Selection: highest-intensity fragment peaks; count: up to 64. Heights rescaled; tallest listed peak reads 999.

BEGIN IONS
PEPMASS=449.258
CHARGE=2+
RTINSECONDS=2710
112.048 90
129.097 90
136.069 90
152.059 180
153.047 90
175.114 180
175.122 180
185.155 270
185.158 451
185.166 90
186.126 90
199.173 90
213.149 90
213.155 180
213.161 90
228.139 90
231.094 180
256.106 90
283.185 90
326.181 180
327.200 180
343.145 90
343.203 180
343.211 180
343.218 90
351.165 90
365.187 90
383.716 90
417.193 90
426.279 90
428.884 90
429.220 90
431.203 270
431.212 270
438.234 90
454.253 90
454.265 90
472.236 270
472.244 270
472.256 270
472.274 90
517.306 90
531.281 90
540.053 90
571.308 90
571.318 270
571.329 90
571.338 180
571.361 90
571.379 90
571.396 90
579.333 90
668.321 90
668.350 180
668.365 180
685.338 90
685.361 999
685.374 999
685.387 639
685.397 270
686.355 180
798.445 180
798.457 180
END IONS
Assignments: 175.122 = y1 +R; 343.211 = y3 +PA; 472.256 = y4 +E; 571.318 = y5 +V; 685.361 = y6 +N; 798.445 = y7 +L; 213.161 = b2 +VL; 327.200 = b3 +N; 426.279 = b4 +V; 326.181 = y3-17; 668.350 = y6-17; 185.166 = a2
Suggested sequence: VLNVEPAR, 0.99
Elemental formula: C39H68N12O12 | Intensity explained: 26% | Bond coverage: 6 of 7 | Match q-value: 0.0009 | From protein: Glutaredoxin-dependent peroxiredoxin (CHLRE_10g449550v5, A8HZQ4) | Organism: Chlamydomonas reinhardtii | Residues the ladder does not order: P6-A7

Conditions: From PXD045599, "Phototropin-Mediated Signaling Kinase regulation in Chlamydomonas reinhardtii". Species sampled: Chlamydomonas reinhardtii. Peptides were generated by digestion with trypsin. Spectrometer: TripleTOF 5600.